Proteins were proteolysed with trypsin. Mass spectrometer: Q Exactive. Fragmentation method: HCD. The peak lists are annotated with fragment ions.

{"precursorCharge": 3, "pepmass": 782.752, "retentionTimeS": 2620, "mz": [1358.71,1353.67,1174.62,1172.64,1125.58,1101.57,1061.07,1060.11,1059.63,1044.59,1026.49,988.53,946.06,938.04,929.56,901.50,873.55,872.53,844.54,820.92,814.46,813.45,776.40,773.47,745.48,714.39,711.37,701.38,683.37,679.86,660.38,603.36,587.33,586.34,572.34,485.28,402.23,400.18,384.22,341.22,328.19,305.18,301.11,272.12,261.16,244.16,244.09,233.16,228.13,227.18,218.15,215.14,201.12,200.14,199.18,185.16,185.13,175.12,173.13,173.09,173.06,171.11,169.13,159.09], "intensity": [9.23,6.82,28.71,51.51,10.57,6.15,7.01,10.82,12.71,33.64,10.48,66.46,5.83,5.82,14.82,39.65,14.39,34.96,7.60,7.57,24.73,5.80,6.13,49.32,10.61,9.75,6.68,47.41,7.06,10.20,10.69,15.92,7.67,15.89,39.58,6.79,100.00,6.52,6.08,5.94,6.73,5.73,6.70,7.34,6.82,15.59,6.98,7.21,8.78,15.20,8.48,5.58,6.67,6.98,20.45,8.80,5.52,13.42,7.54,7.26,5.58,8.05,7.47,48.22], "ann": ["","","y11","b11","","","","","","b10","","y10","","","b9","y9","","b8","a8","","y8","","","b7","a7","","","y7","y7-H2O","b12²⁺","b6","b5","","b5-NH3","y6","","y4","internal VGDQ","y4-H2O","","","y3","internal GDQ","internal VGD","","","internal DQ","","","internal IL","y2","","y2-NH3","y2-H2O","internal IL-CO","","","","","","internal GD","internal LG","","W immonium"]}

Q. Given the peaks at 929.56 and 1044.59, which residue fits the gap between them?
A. They sit 115.03 apart, and that matches aspartate (D) (residue mass 115.03).

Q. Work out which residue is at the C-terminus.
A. It is lysine (K).

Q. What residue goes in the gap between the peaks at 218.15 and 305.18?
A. Taking the difference yields 87.03, in agreement with serine (S), residue mass 87.03.

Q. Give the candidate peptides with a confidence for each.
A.
1. GYRILGIVGDQWSSIEGLPSAK	near certain, 99%

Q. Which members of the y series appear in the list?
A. y2, y3, y4, y6, y7, y8, y9, y10 and y11.

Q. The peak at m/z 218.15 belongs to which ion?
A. The peak at m/z 218.15 is the ion y2, which here means the last 2 residues (AK), charge 1+.

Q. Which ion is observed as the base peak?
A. m/z 402.23 is labelled y4, which refers to the last 4 residues (PSAK), charge 1+.